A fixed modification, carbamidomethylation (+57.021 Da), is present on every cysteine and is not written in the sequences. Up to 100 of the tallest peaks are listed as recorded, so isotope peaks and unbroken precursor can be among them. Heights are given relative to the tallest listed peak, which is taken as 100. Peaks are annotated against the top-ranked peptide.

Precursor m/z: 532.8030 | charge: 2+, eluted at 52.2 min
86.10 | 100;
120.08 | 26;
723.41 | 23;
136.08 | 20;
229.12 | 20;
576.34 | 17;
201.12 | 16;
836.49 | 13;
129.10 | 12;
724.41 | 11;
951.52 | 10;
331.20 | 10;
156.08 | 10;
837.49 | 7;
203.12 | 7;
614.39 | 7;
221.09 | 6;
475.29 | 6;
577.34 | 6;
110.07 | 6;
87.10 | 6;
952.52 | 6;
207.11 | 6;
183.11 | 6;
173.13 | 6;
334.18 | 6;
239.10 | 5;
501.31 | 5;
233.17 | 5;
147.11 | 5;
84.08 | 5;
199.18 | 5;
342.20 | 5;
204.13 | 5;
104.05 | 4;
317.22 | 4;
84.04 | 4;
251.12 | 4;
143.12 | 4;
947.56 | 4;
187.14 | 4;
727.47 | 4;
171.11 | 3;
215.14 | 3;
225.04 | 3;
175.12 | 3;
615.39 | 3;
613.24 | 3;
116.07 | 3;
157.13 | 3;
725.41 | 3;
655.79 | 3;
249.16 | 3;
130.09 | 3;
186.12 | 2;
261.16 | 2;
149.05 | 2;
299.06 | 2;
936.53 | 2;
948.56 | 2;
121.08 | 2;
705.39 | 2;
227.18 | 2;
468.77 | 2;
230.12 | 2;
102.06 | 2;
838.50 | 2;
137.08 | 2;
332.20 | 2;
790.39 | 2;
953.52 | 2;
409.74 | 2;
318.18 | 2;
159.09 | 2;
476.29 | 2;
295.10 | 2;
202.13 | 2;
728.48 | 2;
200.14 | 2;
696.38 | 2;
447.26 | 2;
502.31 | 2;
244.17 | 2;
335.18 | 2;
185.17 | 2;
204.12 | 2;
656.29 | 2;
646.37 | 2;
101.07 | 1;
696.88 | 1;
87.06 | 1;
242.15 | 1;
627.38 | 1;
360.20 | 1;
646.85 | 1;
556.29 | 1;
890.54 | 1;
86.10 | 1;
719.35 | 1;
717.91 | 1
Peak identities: y1 = 147.11, y2 = 204.13, y3 = 317.22, y5 = 475.29, y6 = 576.34, y7 = 723.41, y8 = 836.49, y9 = 951.52, b2 = 229.12, b3 = 342.20, y1-H2O = 129.10, y1-NH3 = 130.09, y2-H2O = 186.12, y7-H2O = 705.39, y8-H2O^2+ = 409.74, a2 = 201.12, int(LG-CO) = 143.12, int(LG) = 171.11, int(TL-CO) = 187.14, int(TL) = 215.14, int(IF-CO) = 233.17, int(IF) = 261.16, K-NH3 immonium = 84.08, L/I immonium = 86.10, F immonium = 120.08, L/I immonium iso1 = 87.10, F immonium iso1 = 121.08, a2 iso1 = 202.13, b2 iso1 = 230.12, y5 iso1 = 476.29, y6 iso1 = 577.34, y7 iso1 = 724.41, y7 iso2 = 725.41, y8 iso1 = 837.49, y8 iso2 = 838.50, y9 iso1 = 952.52, y9 iso2 = 953.52
Proposed peptide: IDIFTGTLGK
Posterior probability: 99%
Alternatives: nothing close
Chemical formula: C49H81N11O15
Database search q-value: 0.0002
Observed mass: 1063.591 Da
Order not shown by the fragments: G6-T7

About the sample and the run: Conditions of this sample: organism: mouse cecal microbiota; treatment: 100% U-13C glucose labelling; medium: deoxygenated M9 medium with 0.3 g/L sodium thioglycolate; setting: anaerobic incubation. Protein digestion was performed with trypsin. Spectra from Orbitrap Fusion Lumos, fragmentation method HCD.